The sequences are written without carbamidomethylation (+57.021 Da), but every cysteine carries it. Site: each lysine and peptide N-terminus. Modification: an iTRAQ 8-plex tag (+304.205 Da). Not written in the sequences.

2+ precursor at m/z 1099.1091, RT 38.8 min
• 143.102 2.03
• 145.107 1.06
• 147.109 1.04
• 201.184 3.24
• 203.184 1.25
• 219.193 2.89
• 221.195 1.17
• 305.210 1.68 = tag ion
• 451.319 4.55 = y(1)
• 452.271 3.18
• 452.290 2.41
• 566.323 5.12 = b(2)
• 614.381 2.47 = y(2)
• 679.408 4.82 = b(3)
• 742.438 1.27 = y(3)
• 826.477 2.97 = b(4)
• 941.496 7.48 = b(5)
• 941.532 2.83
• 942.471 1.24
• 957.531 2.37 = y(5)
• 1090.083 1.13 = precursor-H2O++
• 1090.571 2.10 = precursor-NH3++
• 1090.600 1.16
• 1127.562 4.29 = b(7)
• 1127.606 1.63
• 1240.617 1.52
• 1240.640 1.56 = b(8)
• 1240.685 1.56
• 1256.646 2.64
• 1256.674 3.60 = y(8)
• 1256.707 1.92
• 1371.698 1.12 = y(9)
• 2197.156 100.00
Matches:
  FNLFDGEISQQYK, probability 99%
Elemental formula: C87[13C]14H153N23[15N]2O29 | Calculated monoisotopic mass: 2196.1676 Da | Precursor mass error: +16.4 ppm | Share of listed intensity explained: 26% | Cleavages seen: 9 of 12 | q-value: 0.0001 | Order taken from the database: F1-N2, G6-E7, S9-Q10

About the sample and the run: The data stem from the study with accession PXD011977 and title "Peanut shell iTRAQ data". In terms of species, the sample is from Arachis hypogaea. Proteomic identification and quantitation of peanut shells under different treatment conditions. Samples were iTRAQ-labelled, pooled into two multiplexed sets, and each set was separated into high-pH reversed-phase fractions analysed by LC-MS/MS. Sample conditions: run type: fraction series; material: shell; extract: high-pH reversed-phase peptide fraction; itraq channels: mixed treatment conditions. enzyme=trypsin. Acquired on TripleTOF 5600.